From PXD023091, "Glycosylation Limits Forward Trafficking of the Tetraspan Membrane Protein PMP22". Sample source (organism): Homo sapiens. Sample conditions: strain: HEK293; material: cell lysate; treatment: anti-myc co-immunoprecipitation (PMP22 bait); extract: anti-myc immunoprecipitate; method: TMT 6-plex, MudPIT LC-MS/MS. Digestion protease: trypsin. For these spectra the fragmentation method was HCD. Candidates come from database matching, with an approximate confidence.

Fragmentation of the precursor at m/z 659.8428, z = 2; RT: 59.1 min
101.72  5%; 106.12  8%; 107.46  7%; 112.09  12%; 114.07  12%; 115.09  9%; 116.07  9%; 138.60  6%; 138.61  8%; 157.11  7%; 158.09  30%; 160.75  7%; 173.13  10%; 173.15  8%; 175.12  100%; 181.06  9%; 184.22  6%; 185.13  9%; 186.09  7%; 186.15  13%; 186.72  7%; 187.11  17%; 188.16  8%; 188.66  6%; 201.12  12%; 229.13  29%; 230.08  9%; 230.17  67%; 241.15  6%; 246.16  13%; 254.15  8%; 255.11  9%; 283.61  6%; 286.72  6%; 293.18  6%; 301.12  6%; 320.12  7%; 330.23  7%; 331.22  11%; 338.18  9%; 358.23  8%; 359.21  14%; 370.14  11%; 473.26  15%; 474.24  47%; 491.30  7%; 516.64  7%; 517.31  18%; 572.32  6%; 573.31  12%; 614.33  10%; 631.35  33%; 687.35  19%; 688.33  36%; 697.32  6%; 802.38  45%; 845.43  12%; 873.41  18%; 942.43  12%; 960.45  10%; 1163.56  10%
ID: [TMT6plex]-Q[Deamidated]DVDNASLAR 98%
Molecular formula: C51[13C]4H92N15[15N]O21
Calculated monoisotopic mass: 1317.6727 Da
Explained intensity: 65%
Bond coverage: 9 of 9
Organism: Homo sapiens
Neutral mass: 1317.671 Da
Residues the ladder does not order: none
Labelled peaks: {"y1": 175.12, "y2": 246.16, "y5": 517.31, "y6": 631.35, "b1": 359.21, "b2": 474.24, "b3": 573.31, "b4": 688.33, "b5": 802.38, "b6": 873.41, "b7": 960.45, "y1-H2O": 157.11, "y1-NH3": 158.09, "y2-NH3": 229.13, "y6-NH3": 614.33, "b7-H2O": 942.43, "a1": 331.22, "internal-SL-CO": 173.13, "internal-LA": 185.13, "internal-NA": 186.09, "internal-SL": 201.12, "internal-DN": 230.08, "internal-DNA": 301.12, "immonium R-NH3": 112.09, "intact tag": 230.17}